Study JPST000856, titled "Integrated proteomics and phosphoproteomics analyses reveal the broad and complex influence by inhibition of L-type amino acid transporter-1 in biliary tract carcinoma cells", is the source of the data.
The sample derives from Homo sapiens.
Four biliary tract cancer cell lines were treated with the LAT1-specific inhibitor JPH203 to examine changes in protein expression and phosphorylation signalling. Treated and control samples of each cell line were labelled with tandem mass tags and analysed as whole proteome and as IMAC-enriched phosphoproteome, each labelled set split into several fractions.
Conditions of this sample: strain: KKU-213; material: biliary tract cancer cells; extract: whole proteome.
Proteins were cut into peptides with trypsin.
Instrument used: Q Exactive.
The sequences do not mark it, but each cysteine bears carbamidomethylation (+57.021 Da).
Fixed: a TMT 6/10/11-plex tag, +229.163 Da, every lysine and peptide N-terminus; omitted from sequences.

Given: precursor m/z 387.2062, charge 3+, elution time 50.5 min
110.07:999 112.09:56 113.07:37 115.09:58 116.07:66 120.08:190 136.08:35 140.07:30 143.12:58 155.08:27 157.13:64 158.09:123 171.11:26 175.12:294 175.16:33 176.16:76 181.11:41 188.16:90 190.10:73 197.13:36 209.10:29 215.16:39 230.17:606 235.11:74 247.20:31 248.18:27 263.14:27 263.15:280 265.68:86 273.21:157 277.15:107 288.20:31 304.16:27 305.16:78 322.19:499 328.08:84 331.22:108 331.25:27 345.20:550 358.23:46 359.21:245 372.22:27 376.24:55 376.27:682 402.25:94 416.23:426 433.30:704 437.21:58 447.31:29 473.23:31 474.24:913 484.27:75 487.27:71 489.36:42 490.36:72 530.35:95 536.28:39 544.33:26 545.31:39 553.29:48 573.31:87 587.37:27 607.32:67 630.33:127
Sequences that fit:
1. DAHAVDFR - 99%
Monoisotopic mass: 1158.5985 Da
Error: -1.5 ppm
Share of listed intensity explained: 44%
Species: Homo sapiens
Measured neutral mass: 1158.597 Da
Residues whose order the peaks leave open: none
Interpreted peaks: 110.07 [immonium H], 230.17 [intact tag], 345.20 [b1], 322.19 [y2], 416.23 [b2], 175.12 [y1], 120.08 [immonium F], 158.09 [y1-NH3], 277.15 [b3++], 305.16 [y2-NH3], 607.32 [y5], 437.21 [y3], 112.09 [immonium R-NH3], 553.29 [b3], 536.28 [y4], 304.16 [y5++]